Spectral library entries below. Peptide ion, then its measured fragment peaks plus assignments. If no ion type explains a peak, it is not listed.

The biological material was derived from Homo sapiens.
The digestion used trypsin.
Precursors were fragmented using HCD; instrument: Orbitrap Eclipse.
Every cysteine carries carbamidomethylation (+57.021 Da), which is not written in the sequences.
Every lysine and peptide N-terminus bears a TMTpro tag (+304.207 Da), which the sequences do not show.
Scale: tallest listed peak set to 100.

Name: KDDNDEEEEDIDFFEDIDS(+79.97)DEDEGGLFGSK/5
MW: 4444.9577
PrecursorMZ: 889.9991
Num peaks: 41
120.080 71 imm(F)
201.123 9 int(DI-CO)
205.096 5 int(FG)
227.065 4 int(DE-H2O)
229.117 6 int(DI)
241.081 5 int(EE-H2O)
245.076 9 int(DE)
259.092 4 int(EE)
277.117 5 int(FE)
305.214 4 tag ion
344.144 5 int(DID)
362.718 5 y_4-H2O^2
369.261 4 b_1^2
392.144 9 int(FED)
426.775 7 b_2^2
451.319 30 y_1
484.288 15 b_3^2
538.351 30 y_2
541.310 6 b_4^2
577.362 8 y_3-H2O
595.373 88 y_3
598.823 30 b_5^2
663.344 32 b_6^2
724.430 5 y_4-H2O
727.866 44 b_7^2
742.441 39 y_4
783.380 3 b_8-H2O^2
792.386 33 b_8^2
855.524 4 y_5
856.907 22 b_9^2
905.415 10 b_10-H2O^2
912.545 4 y_6
914.421 100 b_10^2
967.569 5 b_3
969.566 7 y_7
970.963 16 b_11^2
1019.471 10 b_12-H2O^2
1028.476 93 b_12^2
1102.010 13 b_13^2
1196.636 4 b_5
1297.579 8 b_16^2
How sure: 99%

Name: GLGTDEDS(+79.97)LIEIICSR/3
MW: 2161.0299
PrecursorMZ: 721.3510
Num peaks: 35
158.092 4 y_1-NH3
175.118 15 y_1
215.138 11 int(IE-CO)
217.081 6 int(TD)
227.065 4 int(DE-H2O)
243.133 18 int(IE)
245.076 12 int(DE)
245.124 6 y_2-NH3
248.069 4 int(CS)
262.150 12 y_2
274.121 5 int(IC)
305.214 6 tag ion
356.217 7 int(LIE)
362.235 19 b_1
405.154 20 y_3-NH3
422.181 36 y_3
447.324 6 a_2
475.319 33 b_2
518.238 5 y_4-NH3
532.341 27 b_3
535.264 48 y_4
605.394 4 a_4
615.378 6 b_4-H2O
633.388 23 b_4
648.348 45 y_5
730.403 4 b_5-H2O
748.414 56 b_5
759.379 11 y_6-H2O
777.390 100 y_6
877.456 23 b_6
890.473 37 y_7
992.483 11 b_7
1061.503 69 b_8-H3PO4
1174.586 16 b_9-H3PO4
1175.589 17 b_9-H3PO4 13C
How sure: 99%